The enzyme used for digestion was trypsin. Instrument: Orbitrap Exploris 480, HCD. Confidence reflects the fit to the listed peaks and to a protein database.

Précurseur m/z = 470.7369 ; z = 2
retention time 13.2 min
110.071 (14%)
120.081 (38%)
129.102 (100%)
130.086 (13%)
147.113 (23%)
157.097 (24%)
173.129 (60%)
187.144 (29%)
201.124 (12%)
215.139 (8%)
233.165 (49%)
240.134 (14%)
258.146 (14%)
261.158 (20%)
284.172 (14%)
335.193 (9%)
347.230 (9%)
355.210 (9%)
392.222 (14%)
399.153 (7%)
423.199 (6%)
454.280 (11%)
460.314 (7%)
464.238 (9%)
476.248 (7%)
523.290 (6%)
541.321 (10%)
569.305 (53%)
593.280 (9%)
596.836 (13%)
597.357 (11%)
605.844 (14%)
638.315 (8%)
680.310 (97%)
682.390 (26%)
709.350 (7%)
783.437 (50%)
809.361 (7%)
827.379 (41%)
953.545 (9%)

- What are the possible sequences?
  LFSEESTK (very strong, 99%)

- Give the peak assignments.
  imm F = 120.081, y1-H2O = 129.102, y1-NH3 = 130.086, y1 = 147.113, a2 = 233.165, b2 = 261.158, y3 = 335.193, y4 = 464.238, y5 = 593.280, y6 = 680.310, y7-H2O = 809.361, y7 = 827.379
Looks chimeric with: GVTIDVAHK (2+), giving b2 = 157.097, b3 = 258.146, y2 = 284.172, y3 = 355.210, y4 = 454.280, y5 = 569.305, y6 = 682.390, y7 = 783.437